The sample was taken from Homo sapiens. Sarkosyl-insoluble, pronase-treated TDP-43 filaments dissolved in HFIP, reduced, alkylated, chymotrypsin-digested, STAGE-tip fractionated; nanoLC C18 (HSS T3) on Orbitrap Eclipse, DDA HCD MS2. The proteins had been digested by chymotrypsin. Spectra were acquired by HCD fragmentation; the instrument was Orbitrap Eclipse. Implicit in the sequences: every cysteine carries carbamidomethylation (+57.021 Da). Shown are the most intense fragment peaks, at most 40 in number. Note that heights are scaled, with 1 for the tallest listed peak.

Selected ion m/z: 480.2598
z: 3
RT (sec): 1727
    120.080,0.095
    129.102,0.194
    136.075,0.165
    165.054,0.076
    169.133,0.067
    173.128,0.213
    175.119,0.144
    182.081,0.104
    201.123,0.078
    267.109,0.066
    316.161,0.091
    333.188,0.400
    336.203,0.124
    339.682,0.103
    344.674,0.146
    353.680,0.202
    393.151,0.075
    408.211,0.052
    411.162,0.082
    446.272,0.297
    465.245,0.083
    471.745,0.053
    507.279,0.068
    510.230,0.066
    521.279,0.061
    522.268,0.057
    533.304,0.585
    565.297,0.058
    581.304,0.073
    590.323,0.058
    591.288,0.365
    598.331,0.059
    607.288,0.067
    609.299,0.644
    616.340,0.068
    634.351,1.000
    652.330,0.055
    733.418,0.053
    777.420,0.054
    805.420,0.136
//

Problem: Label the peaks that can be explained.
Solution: 175.119 (y1 +R) | 333.188 (y3 +SA) | 446.272 (y4 +I) | 533.304 (y5 +S) | 634.351 (y6 +T) | 733.418 (y7 +V) | 336.203 (b3 +VVH) | 465.245 (b4 +E) | 522.268 (b5 +G) | 609.299 (b6 +S) | 353.680 (b7++ +P) | 805.420 (b8 +V) | 316.161 (y3-NH3) | 616.340 (y6-H2O) | 591.288 (b6-H2O) | 344.674 (b7-H2O++) | 581.304 (a6) | 777.420 (a8) | 173.128 (int. VT-CO) | 201.123 (int. VT) | 267.109 (int. HE) | 411.162 (int. HEGS)

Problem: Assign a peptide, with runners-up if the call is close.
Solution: VVHEGSPVTSISAR, firm, 99%

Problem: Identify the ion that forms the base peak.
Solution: m/z 634.351 is due to y6, that is, the last 6 residues (TSISAR), charge 1+.

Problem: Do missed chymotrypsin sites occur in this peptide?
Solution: No, none.

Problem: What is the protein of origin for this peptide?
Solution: WD repeat-containing protein 13 (WDR13, Q9H1Z4), residues 347 to 360.

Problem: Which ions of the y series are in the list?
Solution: y1, y3, y4, y5, y6 and y7.